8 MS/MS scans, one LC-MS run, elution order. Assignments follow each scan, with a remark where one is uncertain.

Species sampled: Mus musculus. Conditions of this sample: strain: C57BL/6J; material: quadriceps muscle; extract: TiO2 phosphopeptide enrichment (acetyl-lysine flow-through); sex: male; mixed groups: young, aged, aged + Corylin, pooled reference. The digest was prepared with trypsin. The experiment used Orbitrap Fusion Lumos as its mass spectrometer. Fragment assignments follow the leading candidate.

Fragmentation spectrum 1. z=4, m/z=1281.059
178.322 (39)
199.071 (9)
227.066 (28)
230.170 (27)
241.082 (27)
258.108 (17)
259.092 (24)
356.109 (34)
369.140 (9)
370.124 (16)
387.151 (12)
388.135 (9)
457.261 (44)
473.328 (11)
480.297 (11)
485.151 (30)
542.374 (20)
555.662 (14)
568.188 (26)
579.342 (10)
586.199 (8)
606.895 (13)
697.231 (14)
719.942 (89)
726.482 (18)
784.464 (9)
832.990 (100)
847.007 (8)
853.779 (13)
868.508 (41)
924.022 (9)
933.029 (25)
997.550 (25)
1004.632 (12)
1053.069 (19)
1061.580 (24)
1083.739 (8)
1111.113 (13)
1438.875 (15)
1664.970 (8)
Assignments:
473.328,y2
726.482,y4
1083.739,y5
542.374,y5++
606.895,y6++
1438.875,y8
719.942,y8++
480.297,y8+++
784.464,y9++
1664.970,y10
832.990,y10++
555.662,y10+++
868.508,y11++
579.342,y11+++
933.029,y12++
997.550,y13++
1061.580,y14++
1111.113,y15++
924.022,y12-H2O++
1053.069,y14-NH3++
227.066,b2-H3PO4
356.109,b3-H3PO4
485.151,b4-H3PO4
586.199,b5-H3PO4
241.082,int EE-H2O
258.108,int EQ
259.092,int EE
369.140,int EEQ-H2O
370.124,int EEE-H2O
387.151,int EEQ
388.135,int EEE
230.170,intact tag
Proposed sequence: [Acetyl]-S[Phospho]DEETEQVEEQY[Phospho]EEEEEAQEEEVQEEAPEPEEK[TMT6plex]PRPK[TMT6plex]
Reliability: 0.85
Elemental formula: C202[13C]8H322N48[15N]2O94P2; Monoisotopic mass: 5120.1638 Da; Measured neutral mass: 5120.207 Da; Order taken from the database: S1-E22, P30-E31, P34-R35, P36-K37

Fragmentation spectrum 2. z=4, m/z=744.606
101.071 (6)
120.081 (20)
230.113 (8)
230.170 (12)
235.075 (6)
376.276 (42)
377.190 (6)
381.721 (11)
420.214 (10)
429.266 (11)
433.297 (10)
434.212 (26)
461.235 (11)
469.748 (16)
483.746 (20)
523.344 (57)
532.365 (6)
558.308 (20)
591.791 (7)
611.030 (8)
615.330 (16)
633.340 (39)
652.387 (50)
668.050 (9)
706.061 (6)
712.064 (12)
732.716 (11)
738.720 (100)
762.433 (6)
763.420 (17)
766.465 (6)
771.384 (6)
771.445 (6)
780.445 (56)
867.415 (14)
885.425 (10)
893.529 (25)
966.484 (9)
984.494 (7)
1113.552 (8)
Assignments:
376.276,y1
523.344,y2
652.387,y3
780.445,y4
893.529,y5
429.266,b3
558.308,b4
615.330,b5
762.433,y4-H2O
763.420,y4-NH3
381.721,y4-H2O++
771.384,b7-H3PO4
885.425,b8-H3PO4
984.494,b9-H3PO4
230.113,int QT
235.075,int SM[Oxidation]
101.071,imm Q
120.081,imm F
230.170,intact tag
Proposed sequence: [TMT6plex]-AGAEGS[Phospho]SNVFSM[Oxidation]FDQTQIQEFK[TMT6plex]
Reliability: 0.55
Lower-ranked matches: [TMT6plex]-AGAEGSS[Phospho]NVFSM[Oxidation]FDQTQIQEFK[TMT6plex] (confidence 0.40)
Positional isomers that this scan does not fully resolve.
Measured neutral mass: 2974.395 Da

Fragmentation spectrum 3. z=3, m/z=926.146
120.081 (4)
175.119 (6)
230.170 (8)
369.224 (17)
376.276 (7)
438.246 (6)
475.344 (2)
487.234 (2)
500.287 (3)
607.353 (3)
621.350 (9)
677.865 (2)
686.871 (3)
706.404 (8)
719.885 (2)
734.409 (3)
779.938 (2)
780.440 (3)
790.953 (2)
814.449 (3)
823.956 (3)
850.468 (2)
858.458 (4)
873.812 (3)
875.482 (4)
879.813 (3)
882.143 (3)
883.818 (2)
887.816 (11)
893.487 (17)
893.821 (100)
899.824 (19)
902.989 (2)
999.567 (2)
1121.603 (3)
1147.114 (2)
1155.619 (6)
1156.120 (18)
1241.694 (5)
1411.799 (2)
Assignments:
175.119,y1
369.224,y3
487.234,y8++
999.567,b6
500.287,b6++
1241.694,b8
621.350,b8++
1411.799,b10
706.404,b10++
779.938,b11++
438.246,y4-H3PO4
875.482,y8-H3PO4
814.449,b12-H2O++
1155.619,b19-H3PO4++
893.487,p-H3PO4+++
120.081,imm F
230.170,intact tag
780.440,b11++ isotope
Proposed sequence: [TMT6plex]-LRLEEELELGFSASPPSRS[Phospho]PPR
Reliability: 0.80
Measured neutral mass: 2775.416 Da

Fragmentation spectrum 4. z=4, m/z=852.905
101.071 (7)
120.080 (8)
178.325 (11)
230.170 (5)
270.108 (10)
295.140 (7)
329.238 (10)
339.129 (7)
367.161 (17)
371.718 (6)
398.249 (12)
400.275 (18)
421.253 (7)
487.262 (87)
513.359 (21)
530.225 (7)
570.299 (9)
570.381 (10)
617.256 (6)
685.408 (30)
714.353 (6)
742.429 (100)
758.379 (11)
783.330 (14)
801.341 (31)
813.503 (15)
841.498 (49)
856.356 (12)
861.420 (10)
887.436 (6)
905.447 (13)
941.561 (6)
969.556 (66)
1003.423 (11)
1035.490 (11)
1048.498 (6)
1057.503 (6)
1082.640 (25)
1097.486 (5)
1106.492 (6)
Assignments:
487.262,y5
856.356,y8
1003.423,y9
329.238,b1
400.275,b2
513.359,b3
570.381,b4
685.408,b5
742.429,b6
841.498,b7
969.556,b8
1082.640,b9
570.299,y6-H3PO4
758.379,y8-H3PO4
905.447,y9-H3PO4
813.503,a7
941.561,a8
270.108,int PGD
367.161,int PPGD
530.225,int PPGDY
617.256,int PPGDYS
101.071,imm Q
120.080,imm F
230.170,intact tag
Proposed sequence: [TMT6plex]-VALGDGVQLPPGDYSTT[Phospho]PGGTLFSTT[Phospho]PGGTR
Reliability: 0.45
Lower-ranked matches: [TMT6plex]-VALGDGVQLPPGDYS[Phospho]TTPGGTLFSTT[Phospho]PGGTR (confidence 0.10); [TMT6plex]-VALGDGVQLPPGDY[Phospho]STTPGGTLFSTT[Phospho]PGGTR (confidence 0.10); [TMT6plex]-VALGDGVQLPPGDYST[Phospho]TPGGTLFSTT[Phospho]PGGTR (confidence 0.10)
Positional isomers that this scan does not fully resolve.
Measured neutral mass: 3407.591 Da

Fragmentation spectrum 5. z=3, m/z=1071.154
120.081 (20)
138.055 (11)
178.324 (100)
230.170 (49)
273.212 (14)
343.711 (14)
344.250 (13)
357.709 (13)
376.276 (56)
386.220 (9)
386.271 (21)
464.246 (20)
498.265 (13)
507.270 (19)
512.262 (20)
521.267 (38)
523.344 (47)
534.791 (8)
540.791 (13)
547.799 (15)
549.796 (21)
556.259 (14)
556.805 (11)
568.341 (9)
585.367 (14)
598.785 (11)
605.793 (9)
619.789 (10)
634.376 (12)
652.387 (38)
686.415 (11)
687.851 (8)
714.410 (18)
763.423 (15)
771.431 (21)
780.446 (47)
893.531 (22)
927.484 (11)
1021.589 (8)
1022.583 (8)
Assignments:
376.276,y1
523.344,y2
652.387,y3
780.446,y4
893.531,y5
1021.589,y6
386.271,b1
585.367,b4
714.410,b5
357.709,b5++
771.431,b6
386.220,b6++
619.789,b10++
634.376,y3-H2O
763.423,y4-NH3
568.341,b4-NH3
927.484,b8-H3PO4
464.246,b8-H3PO4++
521.267,b9-H3PO4++
687.851,b12-H3PO4++
686.415,a5
120.081,imm F
230.170,intact tag
1022.583,y6 isotope
Proposed sequence: [TMT6plex]-RAGAEGSS[Phospho]NVFSM[Oxidation]FDQT[Phospho]QIQEFK[TMT6plex]
Reliability: 0.70
Lower-ranked matches: [TMT6plex]-RAGAEGS[Phospho]SNVFSM[Oxidation]FDQT[Phospho]QIQEFK[TMT6plex] (confidence 0.20); [TMT6plex]-RAGAEGSS[Phospho]NVFS[Phospho]M[Oxidation]FDQTQIQEFK[TMT6plex] (confidence 0.10)
Positional isomers that this scan does not fully resolve.
Measured neutral mass: 3210.440 Da

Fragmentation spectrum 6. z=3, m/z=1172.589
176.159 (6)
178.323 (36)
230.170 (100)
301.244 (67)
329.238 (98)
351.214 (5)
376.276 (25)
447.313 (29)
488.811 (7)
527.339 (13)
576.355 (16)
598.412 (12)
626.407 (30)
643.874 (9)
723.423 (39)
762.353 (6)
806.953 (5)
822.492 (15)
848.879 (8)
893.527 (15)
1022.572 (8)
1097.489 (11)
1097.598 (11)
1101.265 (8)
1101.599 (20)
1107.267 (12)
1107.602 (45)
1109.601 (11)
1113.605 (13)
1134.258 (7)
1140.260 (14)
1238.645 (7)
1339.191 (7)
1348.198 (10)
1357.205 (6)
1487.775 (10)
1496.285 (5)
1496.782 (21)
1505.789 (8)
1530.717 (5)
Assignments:
376.276,y1
447.313,y2
576.355,y3
723.423,y4
822.492,y5
893.527,y6
1022.572,y7
1109.601,y8
1238.645,y9
329.238,b1
527.339,b3
626.407,b4
488.811,b7++
643.874,b11-H3PO4++
301.244,a1
598.412,a4
351.214,int PPR
230.170,intact tag
Proposed sequence: [TMT6plex]-VPTVPPRPGSS[Phospho]LS[Phospho]GSIENLESEAVFEAK[TMT6plex]
Reliability: 0.30
Lower-ranked matches: [TMT6plex]-VPTVPPRPGSS[Phospho]LSGS[Phospho]IENLESEAVFEAK[TMT6plex] (confidence 0.25); [TMT6plex]-VPTVPPRPGS[Phospho]SLS[Phospho]GSIENLESEAVFEAK[TMT6plex] (confidence 0.20); [TMT6plex]-VPTVPPRPGS[Phospho]SLSGS[Phospho]IENLESEAVFEAK[TMT6plex] (confidence 0.20)
Positional isomers that this scan does not fully resolve.
Measured neutral mass: 3514.745 Da

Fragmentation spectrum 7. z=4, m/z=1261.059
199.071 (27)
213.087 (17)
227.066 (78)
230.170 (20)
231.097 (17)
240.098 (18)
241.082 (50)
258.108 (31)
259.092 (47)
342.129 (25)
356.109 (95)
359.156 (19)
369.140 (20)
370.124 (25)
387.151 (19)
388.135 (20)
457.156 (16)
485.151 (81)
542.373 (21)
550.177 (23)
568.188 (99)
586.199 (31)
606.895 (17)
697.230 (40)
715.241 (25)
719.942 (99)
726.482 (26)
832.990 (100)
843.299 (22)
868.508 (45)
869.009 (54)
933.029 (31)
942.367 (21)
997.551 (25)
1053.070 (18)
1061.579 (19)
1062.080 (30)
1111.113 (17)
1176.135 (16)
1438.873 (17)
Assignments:
726.482,y4
542.373,y5++
606.895,y6++
1438.873,y8
719.942,y8++
832.990,y10++
868.508,y11++
933.029,y12++
997.551,y13++
1061.579,y14++
1111.113,y15++
1053.070,y14-NH3++
227.066,b2-H3PO4
356.109,b3-H3PO4
485.151,b4-H3PO4
586.199,b5-H3PO4
715.241,b6-H3PO4
843.299,b7-H3PO4
942.367,b8-H3PO4
213.087,int ET-H2O
231.097,int ET
240.098,int EQ-H2O
241.082,int EE-H2O
258.108,int EQ
259.092,int EE
359.156,int TEQ
369.140,int EEQ-H2O
370.124,int EEE-H2O
387.151,int EEQ
388.135,int EEE
230.170,intact tag
869.009,y11++ isotope
1062.080,y14++ isotope
Proposed sequence: [Acetyl]-S[Phospho]DEETEQVEEQYEEEEEAQEEEVQEEAPEPEEK[TMT6plex]PRPK[TMT6plex]
Reliability: 0.90
Elemental formula: C202[13C]8H321N48[15N]2O91P; Monoisotopic mass: 5040.1974 Da; Measured neutral mass: 5040.207 Da; Order taken from the database: S1-E22, P28-E29, P30-E31, P34-K37

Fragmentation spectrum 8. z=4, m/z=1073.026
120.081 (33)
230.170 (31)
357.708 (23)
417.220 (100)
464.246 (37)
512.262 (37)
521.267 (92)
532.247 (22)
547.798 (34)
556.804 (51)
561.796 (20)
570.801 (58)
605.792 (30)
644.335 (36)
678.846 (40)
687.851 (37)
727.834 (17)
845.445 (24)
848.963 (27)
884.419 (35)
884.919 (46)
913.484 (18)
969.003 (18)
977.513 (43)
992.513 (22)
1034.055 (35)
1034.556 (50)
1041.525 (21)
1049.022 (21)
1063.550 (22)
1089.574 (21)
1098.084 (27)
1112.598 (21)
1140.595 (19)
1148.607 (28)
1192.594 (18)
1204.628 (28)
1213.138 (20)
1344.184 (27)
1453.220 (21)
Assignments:
417.220,y3
532.247,y4
845.445,y7
992.513,y8
1063.550,y9
1192.594,y10
848.963,y12++
913.484,y13++
977.513,y14++
1034.055,y15++
1098.084,y16++
1148.607,y17++
357.708,b5++
969.003,y14-NH3++
1089.574,y16-NH3++
464.246,b8-H3PO4++
1041.525,b9-H3PO4
521.267,b9-H3PO4++
1140.595,b10-H3PO4
570.801,b10-H3PO4++
644.335,b11-H3PO4++
687.851,b12-H3PO4++
727.834,b12-H2O++
884.419,b15-H3PO4++
120.081,imm F
230.170,intact tag
884.919,b15-H3PO4++ isotope
1034.556,y15++ isotope
Proposed sequence: [TMT6plex]-RAGAEGSS[Phospho]NVFSMFDQTQIQEFK[TMT6plex]EAFTVIDQNR
Reliability: 0.65
Lower-ranked matches: [TMT6plex]-RAGAEGS[Phospho]SNVFSMFDQTQIQEFK[TMT6plex]EAFTVIDQNR (confidence 0.35)
Positional isomers that this scan does not fully resolve.
Measured neutral mass: 4288.075 Da